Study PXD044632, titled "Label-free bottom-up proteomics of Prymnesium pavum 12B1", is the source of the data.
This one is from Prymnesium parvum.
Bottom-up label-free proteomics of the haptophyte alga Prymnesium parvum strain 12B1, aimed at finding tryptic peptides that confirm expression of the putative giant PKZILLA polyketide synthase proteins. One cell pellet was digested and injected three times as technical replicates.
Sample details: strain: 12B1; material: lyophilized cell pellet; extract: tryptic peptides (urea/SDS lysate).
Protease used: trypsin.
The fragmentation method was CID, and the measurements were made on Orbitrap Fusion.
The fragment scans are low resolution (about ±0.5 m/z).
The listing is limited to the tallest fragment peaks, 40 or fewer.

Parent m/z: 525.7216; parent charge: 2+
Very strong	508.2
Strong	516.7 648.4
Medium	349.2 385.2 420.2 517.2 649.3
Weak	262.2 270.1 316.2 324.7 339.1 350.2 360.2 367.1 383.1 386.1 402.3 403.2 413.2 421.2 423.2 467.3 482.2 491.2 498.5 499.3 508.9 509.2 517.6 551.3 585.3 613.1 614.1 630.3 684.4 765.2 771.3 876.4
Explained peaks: y2 at 262.2, y3 at 349.2, y4 at 420.2, y5 at 551.3, y6 at 648.4, y6²⁺ at 324.7, b4 at 403.2, b3-H2O at 270.1, b4-H2O at 385.2, b5-H2O at 482.2, b7-H2O at 684.4, b8-H2O at 771.3, prec-H2O²⁺ at 516.7, y3 13C at 350.2, b4-H2O 13C at 386.1, y4 13C at 421.2, y6 13C at 649.3
Peptide: EGTDPMASDK 99%
Modified residues: none
Formula: C41H67N11O19S
Precursor mass error: -4.7 ppm
Cleavages seen: 5 of 9
Protein match: G protein gamma domain-containing protein (AB1Y20_021489, A0AB34JJP4)
Species: Prymnesium parvum
Neutral mass: 1049.429 Da